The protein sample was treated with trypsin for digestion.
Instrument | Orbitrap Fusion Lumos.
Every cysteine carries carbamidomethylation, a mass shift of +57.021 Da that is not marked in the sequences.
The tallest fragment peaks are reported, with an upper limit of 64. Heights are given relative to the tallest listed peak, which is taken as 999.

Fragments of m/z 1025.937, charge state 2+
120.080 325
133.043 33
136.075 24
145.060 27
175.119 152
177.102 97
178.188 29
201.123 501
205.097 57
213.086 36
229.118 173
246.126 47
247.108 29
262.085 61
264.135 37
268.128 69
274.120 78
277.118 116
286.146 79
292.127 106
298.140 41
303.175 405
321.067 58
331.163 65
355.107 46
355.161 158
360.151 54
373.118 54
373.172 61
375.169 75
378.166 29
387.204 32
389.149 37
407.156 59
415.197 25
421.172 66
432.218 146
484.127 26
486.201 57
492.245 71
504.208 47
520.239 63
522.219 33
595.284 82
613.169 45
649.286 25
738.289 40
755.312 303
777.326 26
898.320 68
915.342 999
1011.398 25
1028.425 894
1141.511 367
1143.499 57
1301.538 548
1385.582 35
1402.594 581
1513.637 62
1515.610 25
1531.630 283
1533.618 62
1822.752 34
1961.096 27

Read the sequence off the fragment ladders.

Precursor m/z 1025.937 at 2+ works out to 2049.859 Da neutral mass.

The y ladder begins at 19.018 (water plus a proton) and is read from the C-terminus:
y1 175.119: +156.101 = R
y2 303.175: +128.056 = Q
y3 432.218: +129.043 = E
y4 595.284: +163.066 = Y
y5 755.312: +160.028 = C(+57.02)
y6 915.342: +160.030 = C(+57.02)
y7 1028.425: +113.083 = L/I
y8 1141.511: +113.086 = L/I
y9 1301.538: +160.027 = C(+57.02)
y10 1402.594: +101.056 = T
y11 1531.630: +129.036 = E
y(n) 1822.752: +291.122 = a gap that fits Q + Y (order open)
Gap from the last y ion to MH+: 228.11 = a gap that fits D + L/I, or E + V (order open)

Starting from a proton (1.007), the b series reads from the N-terminus:
b2 229.118: +228.111 = a gap that fits D + L/I, or E + V, or M + P (order open)
b4 373.172: +144.054 = a gap that fits G + S (order open)
b5 520.239: +147.067 = F
b6 649.286: +129.047 = E

These singly charged ions give only part of the sequence: (228.111 Da)(144.054 Da)FETCLLCCYEQR. Any L could be I.

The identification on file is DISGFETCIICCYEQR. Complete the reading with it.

- DI: calculated 228.111, observed 228.111
- SG: calculated 144.053, observed 144.054
The peptide's calculated mass is 2049.859 Da.

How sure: 0.99
Ions assigned: y1+ at 175.12 | y2+ at 303.18 | y3+ at 432.22 | y4+ at 595.28 | y5+ at 755.31 | y6+ at 915.34 | y7+ at 1028.43 | y8+ at 1141.51 | y9+ at 1301.54 | y10+ at 1402.59 | y11+ at 1531.63 | y14+ at 1822.75 | b2+ at 229.12 | b4+ at 373.17 | b5+ at 520.24 | b6+ at 649.29 | y3-NH3+ at 415.20 | y5-NH3+ at 738.29 | y6-NH3+ at 898.32 | y7-NH3+ at 1011.40 | y11-H2O+ at 1513.64 | b3-H2O+ at 298.14 | b4-H2O+ at 355.16 | a2+ at 201.12 | a5+ at 492.25 | internal SG at 145.06 | internal GF-CO at 177.10 | internal GF at 205.10 | internal CI-CO at 246.13 | internal TC at 262.09 | internal CI at 274.12 | internal FE at 277.12 | internal SGF at 292.13 | internal CC at 321.07 | internal TCI at 375.17 | internal FET at 378.17 | internal CII at 387.20 | internal YEQ at 421.17 | internal CCY at 484.13 | internal ETCI at 504.21 | internal CCYE at 613.17 | imm F at 120.08 | imm C(cam) at 133.04 | imm Y at 136.08